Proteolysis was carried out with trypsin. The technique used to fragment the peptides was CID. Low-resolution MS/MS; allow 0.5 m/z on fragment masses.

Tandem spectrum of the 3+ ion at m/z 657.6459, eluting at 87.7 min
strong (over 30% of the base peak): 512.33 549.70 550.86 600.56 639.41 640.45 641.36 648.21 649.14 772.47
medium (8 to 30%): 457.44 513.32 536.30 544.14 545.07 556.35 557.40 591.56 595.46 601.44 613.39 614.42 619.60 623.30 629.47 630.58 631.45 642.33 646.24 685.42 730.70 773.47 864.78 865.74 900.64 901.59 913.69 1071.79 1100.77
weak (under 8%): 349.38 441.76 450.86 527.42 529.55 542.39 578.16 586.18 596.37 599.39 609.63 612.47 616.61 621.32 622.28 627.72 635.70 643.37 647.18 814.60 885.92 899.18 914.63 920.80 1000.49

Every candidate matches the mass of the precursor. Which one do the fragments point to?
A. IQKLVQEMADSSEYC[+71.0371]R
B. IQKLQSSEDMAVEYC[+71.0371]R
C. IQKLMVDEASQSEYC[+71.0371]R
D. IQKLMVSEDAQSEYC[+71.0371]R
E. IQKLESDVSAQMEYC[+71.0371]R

Answer: E (IQKLESDVSAQMEYC[+71.0371]R). Matched b and y ions by option: 8 for A, 10 for B, 9 for C, 10 for D and 18 for E.

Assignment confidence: 0.85
Peak labels: y2 at 349.38 | y6²⁺ at 450.86 | b8²⁺ at 457.44 | y3 at 512.33 | y3 iso1 at 513.32 | b10-H2O²⁺ at 527.42 | b10²⁺ at 536.30 | b11-H2O²⁺ at 591.56 | b5-NH3 at 595.46 | b11²⁺ at 600.56 | b5 at 612.47 | y4-H2O at 623.30 | b13²⁺ at 730.70 | y5 at 772.47 | y5 iso1 at 773.47 | b7 at 814.60 | b15²⁺ at 899.18 | y6 at 900.64 | y6 iso1 at 901.59 | b8 at 913.69 | b8 iso1 at 914.63 | b9 at 1000.49 | b10 at 1071.79